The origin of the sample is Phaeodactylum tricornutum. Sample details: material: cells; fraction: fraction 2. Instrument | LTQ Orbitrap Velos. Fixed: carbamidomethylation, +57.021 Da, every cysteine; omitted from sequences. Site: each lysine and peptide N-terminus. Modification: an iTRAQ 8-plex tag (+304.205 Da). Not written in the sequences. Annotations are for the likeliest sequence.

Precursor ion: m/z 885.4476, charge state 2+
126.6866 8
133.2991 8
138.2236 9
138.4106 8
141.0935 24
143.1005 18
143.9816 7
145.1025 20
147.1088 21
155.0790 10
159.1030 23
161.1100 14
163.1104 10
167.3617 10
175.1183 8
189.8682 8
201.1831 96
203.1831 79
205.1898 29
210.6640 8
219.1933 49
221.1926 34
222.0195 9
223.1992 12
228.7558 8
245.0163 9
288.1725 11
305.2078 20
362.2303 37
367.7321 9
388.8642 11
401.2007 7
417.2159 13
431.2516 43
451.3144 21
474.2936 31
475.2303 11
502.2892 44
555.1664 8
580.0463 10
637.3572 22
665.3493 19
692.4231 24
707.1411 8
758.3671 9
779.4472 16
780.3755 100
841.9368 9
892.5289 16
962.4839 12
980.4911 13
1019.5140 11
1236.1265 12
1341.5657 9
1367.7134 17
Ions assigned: 451.3144 (y(1)), 692.4231 (y(4)), 779.4472 (y(5)), 892.5289 (y(6)), 362.2303 (b(1)), 431.2516 (b(2)-H3PO4), 502.2892 (b(3)-H3PO4), 665.3493 (b(4)-H3PO4), 780.3755 (b(5)-H3PO4), 980.4911 (b(7)-H3PO4), 305.2078 (cleaved tag)
Best candidate: GS[Phospho]AYDLSGPSK 99%
Molecular formula: C60[13C]14H121N18[15N]2O27P | Calculated mass: 1768.8858 Da | Explained intensity: 32% | Bonds covered: 5 of 10